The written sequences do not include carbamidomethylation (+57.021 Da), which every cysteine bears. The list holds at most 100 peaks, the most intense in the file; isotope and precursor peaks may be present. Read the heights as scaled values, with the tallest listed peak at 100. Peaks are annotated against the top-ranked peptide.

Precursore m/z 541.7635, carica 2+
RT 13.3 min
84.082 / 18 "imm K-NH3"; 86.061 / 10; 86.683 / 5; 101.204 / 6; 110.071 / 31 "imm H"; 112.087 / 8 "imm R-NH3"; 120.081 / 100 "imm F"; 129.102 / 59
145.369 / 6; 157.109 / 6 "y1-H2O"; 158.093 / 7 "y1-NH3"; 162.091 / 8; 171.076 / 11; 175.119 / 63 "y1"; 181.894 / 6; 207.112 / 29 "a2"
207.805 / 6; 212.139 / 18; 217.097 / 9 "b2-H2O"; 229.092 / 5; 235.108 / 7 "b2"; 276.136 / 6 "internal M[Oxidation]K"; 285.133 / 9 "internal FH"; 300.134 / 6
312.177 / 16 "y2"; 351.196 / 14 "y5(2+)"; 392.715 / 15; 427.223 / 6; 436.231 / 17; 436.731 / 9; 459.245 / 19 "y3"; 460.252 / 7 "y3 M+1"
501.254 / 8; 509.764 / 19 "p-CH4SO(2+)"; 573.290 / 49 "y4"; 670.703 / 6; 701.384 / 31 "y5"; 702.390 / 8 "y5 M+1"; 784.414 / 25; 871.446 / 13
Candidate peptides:
1) FSM[Oxidation]KNFHR, confident, 99%
Elemental formula: C48H71N15O12S; Calculated monoisotopic mass: 1081.5127 Da; Precursor mass error: -0.3 ppm; Protein: Integrin-binding sialoprotein (Ibsp, P13839); Precursor neutral mass: 1081.512 Da

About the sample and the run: The sample analysed here came from Rattus rattus. Bone decalcified in 10% formic acid; the insoluble pellet was extracted with guanidine hydrochloride, buffer-exchanged, reduced, alkylated, trypsin-digested and C18-desalted; nanoLC-MS/MS on a Q Exactive Plus with a top-10 DDA method. Experimental condition: material: limb bone; extract: acid-insoluble guanidine hydrochloride extract. Proteins were proteolysed with trypsin.